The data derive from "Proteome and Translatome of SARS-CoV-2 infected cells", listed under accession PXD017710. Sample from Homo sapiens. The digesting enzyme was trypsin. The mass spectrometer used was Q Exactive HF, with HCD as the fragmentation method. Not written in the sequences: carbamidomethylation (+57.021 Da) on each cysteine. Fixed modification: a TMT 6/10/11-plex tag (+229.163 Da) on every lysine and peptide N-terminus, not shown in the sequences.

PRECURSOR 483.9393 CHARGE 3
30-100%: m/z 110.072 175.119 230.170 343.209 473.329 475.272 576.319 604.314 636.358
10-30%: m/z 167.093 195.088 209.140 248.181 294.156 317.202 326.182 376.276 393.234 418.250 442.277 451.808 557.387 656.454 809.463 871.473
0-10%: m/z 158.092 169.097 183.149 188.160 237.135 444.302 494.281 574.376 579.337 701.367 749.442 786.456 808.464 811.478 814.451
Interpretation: STGEPLGHVPAR (0.99)
Precursor error: +1.5 ppm
Matched intensity: 80%
Bonds covered: 10 of 11
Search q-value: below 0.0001
Protein match: Lipoma-preferred partner (LPP, Q93052)
Order not shown by the fragments: P10-A11
Matched peaks: 604.31 (b4+); 110.07 (imm. H); 230.17 (tag ion); 175.12 (y1+); 343.21 (y3+); 576.32 (a4+); 636.36 (y6+); 475.27 (b3+); 442.28 (y4+); 195.09 (internal GH); 326.18 (y3-NH3+); 871.47 (b7+); 294.16 (internal GHV); 209.14 (internal HV-CO); 317.20 (b1+); 167.09 (internal GH-CO); 418.25 (b2+); 701.37 (b5+); 814.45 (b6+); 158.09 (y1-NH3+); 579.34 (y5+); 169.10 (internal PA); 749.44 (y7+); 237.14 (internal HV); 786.46 (a6+)